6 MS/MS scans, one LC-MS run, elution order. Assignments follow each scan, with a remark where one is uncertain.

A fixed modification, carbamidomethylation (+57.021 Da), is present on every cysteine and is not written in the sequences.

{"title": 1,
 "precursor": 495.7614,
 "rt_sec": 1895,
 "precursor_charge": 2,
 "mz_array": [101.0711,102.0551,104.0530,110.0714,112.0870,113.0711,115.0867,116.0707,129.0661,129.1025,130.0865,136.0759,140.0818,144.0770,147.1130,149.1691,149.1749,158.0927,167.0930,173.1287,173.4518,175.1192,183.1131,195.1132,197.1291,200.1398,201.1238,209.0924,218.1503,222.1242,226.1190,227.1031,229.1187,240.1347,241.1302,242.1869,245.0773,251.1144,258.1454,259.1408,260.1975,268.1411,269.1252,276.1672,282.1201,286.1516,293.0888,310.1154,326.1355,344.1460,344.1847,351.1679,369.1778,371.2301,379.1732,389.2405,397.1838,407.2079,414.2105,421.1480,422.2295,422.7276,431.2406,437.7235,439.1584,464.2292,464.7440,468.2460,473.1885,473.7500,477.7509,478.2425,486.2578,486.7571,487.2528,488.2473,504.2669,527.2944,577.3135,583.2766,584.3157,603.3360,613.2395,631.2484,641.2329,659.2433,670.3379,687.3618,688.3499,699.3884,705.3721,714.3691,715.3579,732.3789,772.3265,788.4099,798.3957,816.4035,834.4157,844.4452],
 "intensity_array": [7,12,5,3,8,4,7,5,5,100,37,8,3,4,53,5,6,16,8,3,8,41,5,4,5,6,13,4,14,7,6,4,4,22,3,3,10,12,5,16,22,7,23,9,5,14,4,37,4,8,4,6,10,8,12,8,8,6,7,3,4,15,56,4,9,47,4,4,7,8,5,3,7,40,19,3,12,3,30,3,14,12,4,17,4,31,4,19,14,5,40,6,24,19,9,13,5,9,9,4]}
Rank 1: ERQLGMTR 99%
Modifications: none
Elemental formula: C39H71N15O13S
Monoisotopic mass: 989.5076 Da
Cleavages seen: 7 of 7
Residues the ladder does not order: none
Marked peaks:
y1	175.1192
y2	276.1672
y3	407.2079
y4	464.2292
y5	577.3135
y6	705.3721
y7^2	431.2406
b2	286.1516
b3	414.2105
b4	527.2944
b5	584.3157
b6	715.3579
b7	816.4035
y1-17	158.0927
y2-17	259.1408
y6-18	687.3618
y6-17	688.3499
y6-18^2	344.1847
y7-17	844.4452
y7-17^2	422.7276
b2-18	268.1411
b2-17	269.1252
b3-17	397.1838
b7-18	798.3957
a1	102.0551
a7	788.4099
p-18^2	486.7571
p-17^2	487.2528
immonium Q	101.0711
immonium M	104.0530
immonium R-17	112.0870

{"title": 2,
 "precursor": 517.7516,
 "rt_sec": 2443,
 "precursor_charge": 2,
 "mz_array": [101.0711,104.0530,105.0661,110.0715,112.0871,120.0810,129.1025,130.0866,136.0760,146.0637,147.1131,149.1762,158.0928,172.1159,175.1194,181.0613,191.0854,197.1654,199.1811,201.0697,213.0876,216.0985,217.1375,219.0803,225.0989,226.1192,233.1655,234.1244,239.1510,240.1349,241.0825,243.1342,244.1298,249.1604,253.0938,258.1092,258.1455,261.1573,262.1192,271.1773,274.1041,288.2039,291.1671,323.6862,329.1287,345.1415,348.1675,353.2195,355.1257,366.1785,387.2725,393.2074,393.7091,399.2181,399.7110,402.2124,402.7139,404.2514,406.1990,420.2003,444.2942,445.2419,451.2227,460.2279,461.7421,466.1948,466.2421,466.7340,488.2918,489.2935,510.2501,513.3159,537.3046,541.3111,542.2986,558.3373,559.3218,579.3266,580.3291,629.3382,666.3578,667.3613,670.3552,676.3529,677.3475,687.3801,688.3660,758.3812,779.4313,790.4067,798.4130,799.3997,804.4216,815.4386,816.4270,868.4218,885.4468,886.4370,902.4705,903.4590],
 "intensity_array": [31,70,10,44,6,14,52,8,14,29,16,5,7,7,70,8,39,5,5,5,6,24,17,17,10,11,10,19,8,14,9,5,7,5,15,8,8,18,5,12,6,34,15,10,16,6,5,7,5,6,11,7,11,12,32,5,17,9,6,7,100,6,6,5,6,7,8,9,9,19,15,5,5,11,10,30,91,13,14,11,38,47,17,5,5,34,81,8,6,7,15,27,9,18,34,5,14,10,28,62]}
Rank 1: MSQEN[Deamidated]GVLR 98%
Modifications: deamidation on N5
Elemental formula: C41H71N13O16S
Monoisotopic mass: 1033.4862 Da
Cleavages seen: 8 of 8
Residues the ladder does not order: none
Marked peaks:
y1	175.1194
y2	288.2039
y3	387.2725
y4	444.2942
y5	559.3218
y6	688.3660
y7	816.4270
y8	903.4590
b2	219.0803
y1-17	158.0928
y2-17	271.1773
y5-17	542.2986
y6-18	670.3552
y7-18	798.4130
y7-17	799.3997
y7-18^2	399.7110
y8-18	885.4468
y8-17	886.4370
b2-18	201.0697
b3-18	329.1287
a2	191.0854
int(SQ)	216.0985
int(QE)	258.1092
int(SQE)	345.1415
immonium Q	101.0711
immonium M	104.0530
immonium R-17	112.0871

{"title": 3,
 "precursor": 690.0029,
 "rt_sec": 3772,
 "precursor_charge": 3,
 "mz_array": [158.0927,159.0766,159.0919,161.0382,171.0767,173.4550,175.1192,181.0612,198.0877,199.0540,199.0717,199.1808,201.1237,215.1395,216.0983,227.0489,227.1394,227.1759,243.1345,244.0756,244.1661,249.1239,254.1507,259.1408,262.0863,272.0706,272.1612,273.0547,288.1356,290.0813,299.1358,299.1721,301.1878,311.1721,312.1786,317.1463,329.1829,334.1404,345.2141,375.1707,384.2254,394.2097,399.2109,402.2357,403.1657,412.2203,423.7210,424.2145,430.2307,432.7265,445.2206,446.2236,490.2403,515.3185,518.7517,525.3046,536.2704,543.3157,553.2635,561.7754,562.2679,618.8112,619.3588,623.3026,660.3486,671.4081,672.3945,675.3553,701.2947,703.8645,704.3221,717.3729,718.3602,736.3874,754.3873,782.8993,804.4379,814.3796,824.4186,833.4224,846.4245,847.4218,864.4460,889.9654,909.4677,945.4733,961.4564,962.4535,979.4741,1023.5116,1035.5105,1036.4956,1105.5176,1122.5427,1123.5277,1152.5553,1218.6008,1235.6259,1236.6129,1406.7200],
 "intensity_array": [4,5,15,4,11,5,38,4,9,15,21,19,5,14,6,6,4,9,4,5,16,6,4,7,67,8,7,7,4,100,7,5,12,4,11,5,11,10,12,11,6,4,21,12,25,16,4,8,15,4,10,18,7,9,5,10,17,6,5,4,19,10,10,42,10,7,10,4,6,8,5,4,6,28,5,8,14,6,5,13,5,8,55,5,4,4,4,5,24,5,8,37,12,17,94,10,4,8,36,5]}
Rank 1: CEITGTGLISGN[Deamidated]QISHSHR 99%
Modifications: deamidation on N12
Elemental formula: C84H138N28O31S
Monoisotopic mass: 2066.9804 Da
Cleavages seen: 17 of 18
Residues the ladder does not order: C1-E2
Marked peaks:
y1	175.1192
y2	312.1786
y3	399.2109
y4	536.2704
y5	623.3026
y6	736.3874
y7	864.4460
y7^2	432.7265
y8	979.4741
y8^2	490.2403
y9	1036.4956
y9^2	518.7517
y10	1123.5277
y10^2	562.2679
y11	1236.6129
y11^2	618.8112
y12^2	675.3553
y13	1406.7200
y13^2	703.8645
y14^2	754.3873
y15^2	782.8993
y16^2	833.4224
y17^2	889.9654
b2	290.0813
b3	403.1657
b9	945.4733
y1-17	158.0927
y7-17	847.4218
y7-18^2	423.7210
y7-17^2	424.2145
y8-18	961.4564
y8-17	962.4535
y10-18	1105.5176
y10-18^2	553.2635
y11-18	1218.6008
y16-18^2	824.4186
b2-18	272.0706
b7-18	701.2947
b8-18	814.3796
a2	262.0863
a3	375.1707
int(TG)	159.0766
int(GTG-18)	198.0877
int(LI-28)	199.1808
int(IS)	201.1237
int(IT)	215.1395
int(GTG)	216.0983
int(LI)	227.1759
int(EI)	243.1345
int(ITG-18)	254.1507
int(ITG)	272.1612
int(QIS-18)	311.1721
int(TGTG)	317.1463
int(QIS)	329.1829

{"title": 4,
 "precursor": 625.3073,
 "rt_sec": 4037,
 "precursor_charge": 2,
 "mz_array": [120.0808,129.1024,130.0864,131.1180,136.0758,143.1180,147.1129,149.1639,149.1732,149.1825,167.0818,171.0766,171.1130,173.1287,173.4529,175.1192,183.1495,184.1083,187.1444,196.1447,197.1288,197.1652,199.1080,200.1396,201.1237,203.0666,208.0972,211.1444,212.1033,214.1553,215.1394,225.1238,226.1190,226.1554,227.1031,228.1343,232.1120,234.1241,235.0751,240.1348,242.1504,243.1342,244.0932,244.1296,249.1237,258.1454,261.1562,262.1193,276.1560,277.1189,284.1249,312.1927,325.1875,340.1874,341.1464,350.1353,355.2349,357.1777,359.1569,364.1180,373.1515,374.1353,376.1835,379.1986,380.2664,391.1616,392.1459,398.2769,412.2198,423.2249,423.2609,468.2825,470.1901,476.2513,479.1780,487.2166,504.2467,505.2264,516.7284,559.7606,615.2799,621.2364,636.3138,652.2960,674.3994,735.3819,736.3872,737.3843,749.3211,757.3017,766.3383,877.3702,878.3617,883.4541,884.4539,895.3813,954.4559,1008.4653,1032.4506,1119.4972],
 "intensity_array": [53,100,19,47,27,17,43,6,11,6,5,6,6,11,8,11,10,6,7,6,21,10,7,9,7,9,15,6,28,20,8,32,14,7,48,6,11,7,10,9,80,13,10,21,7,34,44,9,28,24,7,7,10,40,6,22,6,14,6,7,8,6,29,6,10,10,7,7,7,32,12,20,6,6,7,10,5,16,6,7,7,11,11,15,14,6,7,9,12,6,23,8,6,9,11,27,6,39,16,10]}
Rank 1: IQIENFEN[Deamidated]NK 95%
Modifications: deamidation on N8
Elemental formula: C54H84N14O20
Monoisotopic mass: 1248.5986 Da
Cleavages seen: 8 of 9
Residues the ladder does not order: I1-Q2
Marked peaks:
y1	147.1129
y2	261.1562
y3	376.1835
y4	505.2264
y5	652.2960
y6	766.3383
y7	895.3813
y8	1008.4653
b2	242.1504
b3	355.2349
y1-18	129.1024
y1-17	130.0864
y2-17	244.1296
y3-17	359.1569
y4-18	487.2166
y7-18	877.3702
y7-17	878.3617
y9-17	1119.4972
y9-18^2	559.7606
b2-17	225.1238
a2	214.1553
int(IEN)	357.1777
int(ENF-18)	373.1515
int(FEN[Deamidated]-18)	374.1353
int(ENF)	391.1616
int(FEN[Deamidated])	392.1459
int(IENF)	504.2467
immonium F	120.0808

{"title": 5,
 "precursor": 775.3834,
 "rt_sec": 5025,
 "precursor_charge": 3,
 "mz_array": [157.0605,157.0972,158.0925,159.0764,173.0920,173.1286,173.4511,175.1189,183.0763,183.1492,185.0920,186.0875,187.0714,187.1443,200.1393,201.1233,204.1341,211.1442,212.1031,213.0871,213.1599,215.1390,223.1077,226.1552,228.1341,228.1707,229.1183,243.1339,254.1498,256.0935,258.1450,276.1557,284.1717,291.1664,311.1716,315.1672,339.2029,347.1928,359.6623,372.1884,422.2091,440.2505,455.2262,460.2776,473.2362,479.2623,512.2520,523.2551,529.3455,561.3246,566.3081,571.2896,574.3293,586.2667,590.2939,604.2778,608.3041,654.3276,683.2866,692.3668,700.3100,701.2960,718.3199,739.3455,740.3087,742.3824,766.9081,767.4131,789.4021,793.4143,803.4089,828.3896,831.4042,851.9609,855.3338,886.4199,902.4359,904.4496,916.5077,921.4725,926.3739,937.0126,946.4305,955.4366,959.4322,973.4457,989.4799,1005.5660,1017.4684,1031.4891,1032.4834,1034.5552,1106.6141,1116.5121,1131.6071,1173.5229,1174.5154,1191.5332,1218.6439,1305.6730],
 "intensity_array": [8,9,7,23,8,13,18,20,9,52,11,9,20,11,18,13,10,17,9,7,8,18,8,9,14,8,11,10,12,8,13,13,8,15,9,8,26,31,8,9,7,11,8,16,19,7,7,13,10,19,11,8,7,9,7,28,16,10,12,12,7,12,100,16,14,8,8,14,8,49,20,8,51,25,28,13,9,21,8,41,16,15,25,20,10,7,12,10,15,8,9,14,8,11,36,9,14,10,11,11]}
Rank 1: DGKGTM[Oxidation]NINASSPIQTMTIAEK picked at isotope +1 99%
Modifications: oxidation on M6
Elemental formula: C95H163N27O36S2
Monoisotopic mass: 2322.1195 Da
Cleavages seen: 11 of 21
Residues the ladder does not order: D1-A10, E21-K22
Marked peaks:
y2	276.1557
y3	347.1928
y4	460.2776
y5	561.3246
y6	692.3668
y7	793.4143
y8	921.4725
y9	1034.5552
y10	1131.6071
y10^2	566.3081
y11	1218.6439
y12	1305.6730
y2-18	258.1450
y8-17	904.4496
b12-18	1174.5154
int(PIQ)	339.2029
int(PIQT)	440.2505
int(PIQTM)	571.2896

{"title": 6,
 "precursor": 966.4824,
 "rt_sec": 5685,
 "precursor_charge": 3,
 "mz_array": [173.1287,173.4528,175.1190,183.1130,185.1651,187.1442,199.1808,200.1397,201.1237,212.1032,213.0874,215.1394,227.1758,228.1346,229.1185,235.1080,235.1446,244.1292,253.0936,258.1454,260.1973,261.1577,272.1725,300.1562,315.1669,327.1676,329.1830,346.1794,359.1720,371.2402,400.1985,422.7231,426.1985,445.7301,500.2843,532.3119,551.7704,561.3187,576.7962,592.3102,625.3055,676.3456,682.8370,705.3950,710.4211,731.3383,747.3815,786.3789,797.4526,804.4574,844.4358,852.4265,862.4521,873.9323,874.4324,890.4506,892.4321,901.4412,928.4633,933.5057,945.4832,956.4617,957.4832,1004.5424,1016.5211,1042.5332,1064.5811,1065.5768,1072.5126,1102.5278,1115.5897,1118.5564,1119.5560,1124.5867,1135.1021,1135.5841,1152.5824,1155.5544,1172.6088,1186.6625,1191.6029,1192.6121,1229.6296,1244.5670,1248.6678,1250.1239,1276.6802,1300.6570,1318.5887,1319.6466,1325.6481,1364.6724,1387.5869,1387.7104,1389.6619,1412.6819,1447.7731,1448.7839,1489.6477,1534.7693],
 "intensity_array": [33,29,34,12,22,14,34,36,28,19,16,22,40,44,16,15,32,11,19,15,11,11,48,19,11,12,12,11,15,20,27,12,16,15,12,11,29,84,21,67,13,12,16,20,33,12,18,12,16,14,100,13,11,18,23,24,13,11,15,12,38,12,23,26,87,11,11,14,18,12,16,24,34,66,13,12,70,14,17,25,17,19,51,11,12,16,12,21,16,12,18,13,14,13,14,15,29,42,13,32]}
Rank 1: YVHDN[Deamidated]GRLPVPNFSAGGVATPADAALMR 50%; alternatively YVHDNGR[Deamidated]LPVPNFSAGGVATPADAALMR 35%
Marked peaks under the best match:
y1	175.1190
y5	561.3187
y6	676.3456
y7	747.3815
y8	844.4358
y8^2	422.7231
y9	945.4832
y10	1016.5211
y11	1115.5897
y12	1172.6088
y13	1229.6296
y15	1387.7104
y16	1534.7693
b3	400.1985
b8	956.4617
b10	1152.5824
b10^2	576.7962
y9-17	928.4633
a2	235.1446
a10	1124.5867
int(GVA)	228.1346
int(GVAT)	329.1830
int(PNF)	359.1720
int(PADAA)	426.1985

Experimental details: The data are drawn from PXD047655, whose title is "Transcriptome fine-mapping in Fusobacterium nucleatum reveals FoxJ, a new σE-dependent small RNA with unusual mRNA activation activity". Sample species: Fusobacterium nucleatum subsp. nucleatum ATCC 23726. The study maps transcript 5' and 3' ends in Fusobacterium nucleatum and characterises FoxJ, a sigma E-dependent small RNA. Proteomics compared cells overexpressing FoxJ from a plasmid with empty-plasmid controls, by analysis of an excised SDS gel band and by label-free total proteome analysis. The sample: strain: ATCC 23726; material: cells; genome: NZ_CP028109.1. Proteins were proteolysed with trypsin. Measured on Orbitrap Fusion (HCD).